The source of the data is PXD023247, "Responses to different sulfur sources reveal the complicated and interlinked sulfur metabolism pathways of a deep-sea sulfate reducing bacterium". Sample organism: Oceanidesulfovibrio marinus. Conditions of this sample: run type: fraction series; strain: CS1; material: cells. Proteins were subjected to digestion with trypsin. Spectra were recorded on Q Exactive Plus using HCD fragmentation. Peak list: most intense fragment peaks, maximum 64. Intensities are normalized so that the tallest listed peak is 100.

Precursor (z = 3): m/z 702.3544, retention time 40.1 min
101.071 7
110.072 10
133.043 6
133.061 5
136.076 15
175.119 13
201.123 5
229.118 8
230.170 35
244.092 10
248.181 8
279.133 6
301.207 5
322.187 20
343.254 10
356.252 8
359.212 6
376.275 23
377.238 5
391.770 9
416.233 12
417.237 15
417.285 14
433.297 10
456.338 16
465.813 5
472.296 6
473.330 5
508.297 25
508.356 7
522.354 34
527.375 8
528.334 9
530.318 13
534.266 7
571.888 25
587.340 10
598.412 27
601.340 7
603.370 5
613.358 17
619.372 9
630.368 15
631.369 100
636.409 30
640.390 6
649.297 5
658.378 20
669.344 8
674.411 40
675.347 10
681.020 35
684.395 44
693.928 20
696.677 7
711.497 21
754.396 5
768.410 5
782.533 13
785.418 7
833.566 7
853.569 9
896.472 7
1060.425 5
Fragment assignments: {"101.071": "imm(Q)", "110.072": "imm(H)", "133.043": "imm(C(cam))", "175.119": "y1+", "230.170": "tag ion", "322.187": "y2+", "343.254": "b1+", "456.338": "b2+", "527.375": "b3+", "534.266": "y4-CH4SO+", "598.412": "b4+", "649.297": "y5-CH4SO+", "681.020": "p-CH4SO+++", "696.677": "p-NH3+++", "711.497": "b5+", "754.396": "b12++", "782.533": "b6+", "853.569": "b7+", "1060.425": "y8-CH4SO+"}
ID: [TMT6plex]-LIAALAAQC[Carbamidomethyl]NHDM[Oxidation]EFR [confident, 99%]
Error: +0.8 ppm
Matched intensity: 28%
Cleavages seen: 10 of 15
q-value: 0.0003
Measured neutral mass: 2104.041 Da
Order taken from the database: Q8-D12, M13-E14